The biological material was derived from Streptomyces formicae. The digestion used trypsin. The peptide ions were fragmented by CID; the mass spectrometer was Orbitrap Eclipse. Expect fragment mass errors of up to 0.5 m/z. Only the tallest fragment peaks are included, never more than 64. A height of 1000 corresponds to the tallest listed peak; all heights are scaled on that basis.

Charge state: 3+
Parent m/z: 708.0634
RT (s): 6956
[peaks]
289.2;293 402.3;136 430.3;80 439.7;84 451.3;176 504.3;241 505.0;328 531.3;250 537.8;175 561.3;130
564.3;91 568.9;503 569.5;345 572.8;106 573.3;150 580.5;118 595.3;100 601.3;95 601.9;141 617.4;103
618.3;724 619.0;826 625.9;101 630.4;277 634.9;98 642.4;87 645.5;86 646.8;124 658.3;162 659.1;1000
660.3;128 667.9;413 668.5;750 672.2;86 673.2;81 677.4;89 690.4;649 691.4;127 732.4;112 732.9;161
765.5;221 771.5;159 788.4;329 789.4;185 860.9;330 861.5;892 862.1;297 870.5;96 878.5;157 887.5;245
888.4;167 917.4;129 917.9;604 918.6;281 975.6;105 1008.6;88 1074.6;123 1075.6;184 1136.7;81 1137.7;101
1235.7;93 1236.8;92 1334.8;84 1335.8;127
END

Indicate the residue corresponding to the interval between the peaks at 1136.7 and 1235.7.
The peaks are 99.0 apart, matching valine (V) with residue mass 99.1.

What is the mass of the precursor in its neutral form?
Neutral mass: 2121.168 Da; formula: (m/z − 1.00728) × 3.

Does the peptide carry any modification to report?
Yes, report a TMTpro tag on the N-terminus.

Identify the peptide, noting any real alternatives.
#1 [+304.2071]-LLYALEEVVEQELNR, probability 99%

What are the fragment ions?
{"289.2": "y(2)", "402.3": "y(3)", "531.3": "y(4)", "568.9": "b(7)²⁺", "618.3": "b(8)²⁺", "659.1": "b(9)-H2O²⁺", "667.9": "b(9)²⁺", "732.4": "b(10)²⁺", "765.5": "b(4)", "788.4": "y(6)", "789.4": "y(6) 13C", "860.9": "b(12)²⁺", "870.5": "y(7)-NH3", "878.5": "b(5)", "887.5": "y(7)", "888.4": "y(7) 13C", "917.9": "b(13)²⁺", "1136.7": "b(7)", "1235.7": "b(8)", "1334.8": "b(9)"}

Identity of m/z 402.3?
Ion y(3) is the peak at m/z 402.3: the last 3 residues (LNR), charge 1+.

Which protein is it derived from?
Putative acyl-[acyl-carrier-protein] desaturase DesA1 (KY5_7076c, A0A291QKU2), residues 20 to 34.